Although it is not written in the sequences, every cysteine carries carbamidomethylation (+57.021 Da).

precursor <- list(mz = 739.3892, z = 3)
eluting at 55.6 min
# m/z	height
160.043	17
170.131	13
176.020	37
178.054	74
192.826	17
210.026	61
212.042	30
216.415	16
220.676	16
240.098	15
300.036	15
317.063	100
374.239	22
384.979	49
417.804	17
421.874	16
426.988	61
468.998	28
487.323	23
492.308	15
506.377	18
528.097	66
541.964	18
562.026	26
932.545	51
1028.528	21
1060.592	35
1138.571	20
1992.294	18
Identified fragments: {"374.24": "y3", "487.32": "y4", "932.55": "y9", "1060.59": "y10", "1138.57": "b9-H2O"}
Assignment: KKQEEEQQQQGSSTLINLK (60%)

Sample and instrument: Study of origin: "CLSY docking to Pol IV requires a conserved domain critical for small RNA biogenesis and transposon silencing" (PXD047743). organism=Arabidopsis thaliana. Experimental condition: material: flowers, immunoprecipitated. Proteolysis: trypsin. Mass spectrometer used: Q Exactive.